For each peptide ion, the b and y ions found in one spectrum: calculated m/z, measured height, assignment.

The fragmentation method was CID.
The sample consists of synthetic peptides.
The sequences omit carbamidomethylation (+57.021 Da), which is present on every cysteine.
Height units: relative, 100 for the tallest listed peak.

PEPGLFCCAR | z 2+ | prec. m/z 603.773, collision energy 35
175.119:1 = y1
227.103:7 = b2
246.156:1 = y2
324.155:1 = b3
357.147:1 = y5(2+)
381.177:1 = b4
406.187:1 = y3
413.689:1 = y6(2+)
442.199:1 = y7(2+)
490.726:100 = y8(2+)
494.261:3 = b5
555.247:1 = y9(2+)
566.217:3 = y4
641.329:1 = b6
713.286:6 = y5
801.360:1 = b7
826.370:1 = y6
883.391:1 = y7
961.391:1 = b8
980.444:30 = y8
1032.428:1 = b9
1109.487:1 = y9

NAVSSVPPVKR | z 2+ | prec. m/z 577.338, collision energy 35
175.119:2 = y1
186.087:3 = b2
285.156:20 = b3
298.698:1 = y5(2+)
303.214:2 = y2
348.232:1 = y6(2+)
372.188:4 = b4
391.748:1 = y7(2+)
402.282:1 = y3
435.264:8 = y8(2+)
459.220:3 = b5
484.798:18 = y9(2+)
490.282:1 = b10(2+)
499.335:3 = y4
520.317:6 = y10(2+)
558.288:7 = b6
596.388:100 = y5
655.341:1 = b7
695.456:13 = y6
752.394:1 = b8
782.488:16 = y7
851.462:3 = b9
869.520:62 = y8
968.589:7 = y9
979.557:1 = b10
1039.626:1 = y10

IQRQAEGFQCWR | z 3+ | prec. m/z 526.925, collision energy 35
175.119:7 = y1
181.103:1 = y2(2+)
242.150:12 = b2
261.118:4 = y3(2+)
263.658:1 = b4(2+)
299.177:7 = b5(2+)
325.147:24 = y4(2+)
361.198:24 = y2
363.698:33 = b6(2+)
392.209:15 = b7(2+)
398.251:29 = b3
398.682:29 = y5(2+)
427.192:19 = y6(2+)
465.743:28 = b8(2+)
491.714:17 = y7(2+)
521.229:100 = y3
591.261:3 = y9(2+)
597.347:27 = b5
609.788:8 = b10(2+)
649.287:79 = y4
669.312:82 = y10(2+)
702.828:11 = b11(2+)
726.389:31 = b6
733.341:42 = y11(2+)
783.411:21 = b7
796.356:19 = y5
853.377:34 = y6
930.479:9 = b8
982.420:5 = y7
1053.457:1 = y8
1058.538:2 = b9
1218.568:1 = b10

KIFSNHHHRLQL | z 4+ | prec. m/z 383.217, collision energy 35
132.102:7 = y1
222.806:1 = y5(3+)
238.647:1 = b4(2+)
242.186:4 = b2
243.134:2 = b6(3+)
260.160:1 = y2
265.176:1 = y4(2+)
268.493:1 = y6(3+)
288.821:1 = b7(3+)
314.179:8 = y7(3+)
333.706:13 = y5(2+)
334.507:10 = b8(3+)
352.193:1 = y8(3+)
364.198:5 = b6(2+)
373.245:3 = y3
386.541:1 = b9(3+)
389.255:1 = b3
402.235:17 = y6(2+)
424.235:10 = b10(3+)
430.227:21 = y10(3+)
432.727:6 = b7(2+)
466.922:100 = b11(3+)
467.921:62 = y11(3+)
470.765:12 = y7(2+)
476.287:2 = b4
501.257:1 = b8(2+)
527.786:3 = y8(2+)
529.346:3 = y4
571.302:14 = y9(2+)
579.307:11 = b9(2+)
590.330:1 = b5
635.849:11 = b10(2+)
644.837:5 = y10(2+)
666.405:2 = y5
701.379:1 = y11(2+)
727.389:1 = b6
803.464:1 = y6
864.448:1 = b7

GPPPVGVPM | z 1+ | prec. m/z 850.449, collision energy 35
247.111:1 = y2
252.134:1 = b3
346.180:1 = y3
349.187:1 = b4
403.201:1 = y4
448.255:8 = b5
502.269:1 = y5
505.277:18 = b6
599.322:1 = y6
604.345:100 = b7
696.375:17 = y7
701.398:3 = b8
793.428:1 = y8

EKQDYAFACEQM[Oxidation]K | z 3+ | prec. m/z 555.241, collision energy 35
211.607:1 = y3(2+)
251.119:1 = b4(2+)
258.145:2 = b2
276.128:1 = y4(2+)
294.148:9 = y2
332.650:1 = b5(2+)
356.144:35 = y5(2+)
368.169:9 = b6(2+)
386.203:1 = b3
391.662:54 = y6(2+)
422.207:16 = y3
441.703:35 = b7(2+)
465.196:75 = y7(2+)
477.222:49 = b8(2+)
500.715:19 = y8(2+)
501.230:19 = b4
551.249:1 = y4
582.247:2 = y9(2+)
621.758:11 = b10(2+)
664.294:5 = b5
685.788:8 = b11(2+)
703.789:3 = y11(2+)
711.280:100 = y5
735.331:25 = b6
759.305:39 = b12(2+)
767.837:1 = y12(2+)
782.317:64 = y6
882.399:18 = b7
929.386:19 = y7
953.436:10 = b8
1000.423:2 = y8
1113.467:1 = b9
1242.510:1 = b10

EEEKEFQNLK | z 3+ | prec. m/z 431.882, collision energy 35
147.113:7 = y1
187.624:1 = y3(2+)
251.653:6 = y4(2+)
259.092:2 = b2
260.197:5 = y2
323.140:1 = b5(2+)
325.187:17 = y5(2+)
374.240:80 = y3
388.135:53 = b3
389.708:11 = y6(2+)
396.674:4 = b6(2+)
453.756:70 = y7(2+)
460.703:1 = b7(2+)
502.298:100 = y4
516.230:3 = b4
517.725:2 = b8(2+)
518.277:71 = y8(2+)
574.267:2 = b9(2+)
582.798:2 = y9(2+)
645.273:2 = b5
649.367:19 = y5
778.409:1 = y6
792.341:1 = b6
906.504:1 = y7
920.400:1 = b7
1035.547:1 = y8

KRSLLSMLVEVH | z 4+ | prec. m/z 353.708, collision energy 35
128.076:1 = y2(2+)
143.105:1 = b2(2+)
156.077:3 = y1
162.445:1 = b4(3+)
192.598:1 = y3(2+)
200.139:1 = b5(3+)
229.150:2 = b6(3+)
242.132:11 = y4(2+)
243.163:1 = b4(2+)
255.145:2 = y2
272.830:1 = b7(3+)
285.203:1 = b2
298.674:2 = y5(2+)
299.705:1 = b5(2+)
310.525:2 = b8(3+)
343.548:8 = b9(3+)
372.235:1 = b3
384.188:28 = y3
386.562:2 = b10(3+)
408.742:55 = b7(2+)
428.576:1 = y11(3+)
465.284:100 = b8(2+)
483.256:22 = y4
485.319:1 = b4
514.818:5 = b9(2+)
520.794:1 = y9(2+)
564.310:1 = y10(2+)
579.339:1 = b10(2+)
596.340:2 = y5
598.404:1 = b5
642.361:1 = y11(2+)
685.436:1 = b6
814.413:1 = y7
816.476:1 = b7

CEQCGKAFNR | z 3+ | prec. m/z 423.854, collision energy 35
145.085:1 = y2(2+)
175.119:3 = y1
218.619:1 = y3(2+)
254.137:2 = y4(2+)
289.162:5 = y2
290.081:5 = b2
318.185:2 = y5(2+)
346.696:12 = y6(2+)
382.147:8 = b6(2+)
418.139:100 = b3
436.230:10 = y3
490.740:29 = y8(2+)
491.199:29 = b8(2+)
507.267:18 = y4
548.221:7 = b9(2+)
555.261:16 = y9(2+)
635.191:2 = b5
635.362:2 = y5
692.384:1 = y6
763.286:1 = b6
834.323:1 = b7
852.414:1 = y7
980.473:1 = y8
981.392:1 = b8

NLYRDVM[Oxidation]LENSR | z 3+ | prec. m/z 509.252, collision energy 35
175.119:1 = y1
228.134:7 = b2
253.122:1 = y4(2+)
262.151:1 = y2
274.153:1 = b4(2+)
309.664:2 = y5(2+)
331.666:1 = b5(2+)
376.194:5 = y3
381.201:2 = b6(2+)
383.182:5 = y6(2+)
391.198:1 = b3
432.716:3 = y7(2+)
454.718:11 = b7(2+)
490.229:1 = y8(2+)
505.237:2 = y4
547.299:1 = b4
568.280:6 = y9(2+)
575.782:3 = b9(2+)
618.321:12 = y5
632.803:1 = b10(2+)
649.812:100 = y10(2+)
662.326:1 = b5
676.319:1 = b11(2+)
706.354:2 = y11(2+)
761.394:2 = b6
765.356:3 = y6
864.424:1 = y7
908.429:1 = b7
979.451:1 = y8
1021.514:1 = b8
1135.552:1 = y9
1150.556:1 = b9

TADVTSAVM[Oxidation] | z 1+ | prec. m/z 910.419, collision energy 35
265.122:3 = y2
288.119:2 = b3
336.159:3 = y3
387.187:5 = b4
423.191:20 = y4
488.235:7 = b5
524.238:21 = y5
575.267:13 = b6
623.307:6 = y6
646.304:54 = b7
738.334:6 = y7
745.373:100 = b8
809.371:1 = y8

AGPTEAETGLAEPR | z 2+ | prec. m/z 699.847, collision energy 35
226.119:1 = b3
272.172:73 = y2
327.166:3 = b4
401.214:50 = y3
456.209:14 = b5
472.246:47 = y9(2+)
472.251:47 = y4
527.246:12 = b6
536.767:1 = y10(2+)
585.336:20 = y5
587.291:1 = y11(2+)
635.817:100 = y12(2+)
642.357:58 = y6
656.289:20 = b7
664.328:7 = y13(2+)
743.405:56 = y7
757.336:19 = b8
814.358:8 = b9
872.447:52 = y8
927.442:31 = b10
943.484:89 = y9
998.479:51 = b11
1072.527:24 = y10
1127.521:69 = b12
1173.575:6 = y11
1224.574:2 = b13
1270.627:1 = y12
1327.649:1 = y13